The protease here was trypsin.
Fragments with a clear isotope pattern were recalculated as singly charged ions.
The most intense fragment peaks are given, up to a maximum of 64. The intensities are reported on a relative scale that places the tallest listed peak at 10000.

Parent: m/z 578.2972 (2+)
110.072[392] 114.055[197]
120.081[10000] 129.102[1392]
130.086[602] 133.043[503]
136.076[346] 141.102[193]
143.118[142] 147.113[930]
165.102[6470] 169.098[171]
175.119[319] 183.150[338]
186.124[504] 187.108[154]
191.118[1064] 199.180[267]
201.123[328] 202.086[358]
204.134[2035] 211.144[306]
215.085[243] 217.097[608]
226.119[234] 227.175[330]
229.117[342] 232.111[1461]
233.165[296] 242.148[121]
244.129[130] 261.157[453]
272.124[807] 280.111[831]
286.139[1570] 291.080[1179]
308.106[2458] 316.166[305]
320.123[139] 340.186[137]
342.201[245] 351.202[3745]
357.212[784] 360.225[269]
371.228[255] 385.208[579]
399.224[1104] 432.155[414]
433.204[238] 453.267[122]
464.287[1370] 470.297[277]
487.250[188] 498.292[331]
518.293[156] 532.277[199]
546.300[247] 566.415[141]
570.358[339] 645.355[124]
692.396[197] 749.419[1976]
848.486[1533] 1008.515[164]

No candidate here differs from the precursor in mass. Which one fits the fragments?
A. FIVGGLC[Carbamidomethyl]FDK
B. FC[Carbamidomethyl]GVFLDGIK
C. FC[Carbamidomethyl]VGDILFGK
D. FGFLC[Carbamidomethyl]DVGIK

C, FC[Carbamidomethyl]VGDILFGK. b and y ions matched to peaks: 4 for A, 5 for B, 9 for C and 2 for D.

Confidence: near certain, 99%
Fragment matches: 120.081 -> imm(F); 129.102 -> y1-H2O; 130.086 -> y1-NH3; 133.043 -> imm(C(cam)); 147.113 -> y1; 186.124 -> y2-H2O; 187.108 -> y2-NH3; 199.180 -> internal IL-CO; 201.123 -> internal DI-CO; 204.134 -> y2; 227.175 -> internal IL; 229.117 -> internal DI; 233.165 -> internal LF-CO; 261.157 -> internal LF; 272.124 -> internal VGD; 280.111 -> a2; 286.139 -> internal GDI; 308.106 -> b2; 342.201 -> internal DIL; 351.202 -> y3; 385.208 -> internal VGDI; 399.224 -> internal GDIL; 432.155 -> internal C[Carbamidomethyl]VGD; 464.287 -> y4; 692.396 -> y6; 749.419 -> y7; 848.486 -> y8; 1008.515 -> y9